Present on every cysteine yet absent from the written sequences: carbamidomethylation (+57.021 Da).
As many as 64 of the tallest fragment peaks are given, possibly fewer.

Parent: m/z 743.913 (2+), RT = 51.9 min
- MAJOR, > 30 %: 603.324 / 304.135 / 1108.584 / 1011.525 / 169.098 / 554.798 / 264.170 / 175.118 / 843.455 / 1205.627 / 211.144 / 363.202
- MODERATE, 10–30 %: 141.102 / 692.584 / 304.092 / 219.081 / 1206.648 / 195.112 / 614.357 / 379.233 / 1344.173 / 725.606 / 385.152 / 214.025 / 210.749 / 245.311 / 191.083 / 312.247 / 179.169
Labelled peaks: y1+ +R 175.118 | y7+ 843.455 | y9+ +PA 1011.525 | y10+ +P 1108.584 | y10++ 554.798 | y11+ +P 1205.627 | y11++ 603.324 | b2+ +AP 169.098 | b4+ +LP 379.233 | b3-H2O+ 264.170 | a2+ 141.102 | int PP 195.112 | int PL 211.144 | int PPPA 363.202
Leading candidate: APLPPPAPPQFQAR
Confidence: 0.90
Mods: none; Chemical formula: C70H107N19O17; Backbone bonds with an ion: 6 of 13; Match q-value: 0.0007; Protein match: Neurosecretory protein VGF (VGF, P86435); Species: Bos taurus; Precursor neutral mass: 1485.811 Da; Order taken from the database: A1-P2, P6-A7, P8-A13

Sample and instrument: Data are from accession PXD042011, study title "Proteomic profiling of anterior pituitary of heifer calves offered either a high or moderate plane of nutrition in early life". The sample material stems from Bos taurus. Experimental condition: material: anterior pituitary; time: 21 weeks of age. Protease: trypsin. Note that the data were acquired on Q Exactive HF with HCD fragmentation.